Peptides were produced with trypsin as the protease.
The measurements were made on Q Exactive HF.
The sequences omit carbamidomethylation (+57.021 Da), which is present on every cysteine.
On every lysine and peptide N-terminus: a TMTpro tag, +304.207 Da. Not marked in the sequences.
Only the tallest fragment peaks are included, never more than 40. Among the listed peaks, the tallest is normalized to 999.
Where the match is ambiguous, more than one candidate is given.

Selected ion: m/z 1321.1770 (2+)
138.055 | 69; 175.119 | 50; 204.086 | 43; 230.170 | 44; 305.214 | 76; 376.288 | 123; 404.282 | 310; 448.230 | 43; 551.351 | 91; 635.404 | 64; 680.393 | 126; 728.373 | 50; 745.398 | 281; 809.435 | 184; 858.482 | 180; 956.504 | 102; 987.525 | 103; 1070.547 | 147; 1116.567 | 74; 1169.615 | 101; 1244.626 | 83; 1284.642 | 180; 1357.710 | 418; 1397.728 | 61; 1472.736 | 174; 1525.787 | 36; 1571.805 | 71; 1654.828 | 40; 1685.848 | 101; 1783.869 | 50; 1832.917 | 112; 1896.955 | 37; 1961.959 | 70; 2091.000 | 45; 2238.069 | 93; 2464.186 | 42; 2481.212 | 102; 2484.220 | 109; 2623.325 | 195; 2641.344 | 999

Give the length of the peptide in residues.
Residue count: 19.

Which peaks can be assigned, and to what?
y1 +R 175.119, y3 +WS 448.230, y6 +PSL 745.398, y7 +L 858.482, y8 +E 987.525, y9 +E 1116.567, y10 +Q 1244.626, y11 +L 1357.710, y12 +D 1472.736, y13 +V 1571.805, y14 +N 1685.848, y15 +F 1832.917, y16 +E 1961.959, y17 +E 2091.000, y18 +F 2238.069, b1 +V 404.282, b2 +F 551.351, b3 +E 680.393, b4 +E 809.435, b5 +F 956.504, b6 +N 1070.547, b7 +V 1169.615, b8 +D 1284.642, b9 +L 1397.728, b10 +Q 1525.787, b11 +E 1654.828, b12 +E 1783.869, b13 +L 1896.955, y6-NH3 728.373, a1 376.288, precursor 2641.344, intact tag 305.214

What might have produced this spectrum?
  VFEEFNVDLQEELPSLWSR (99%)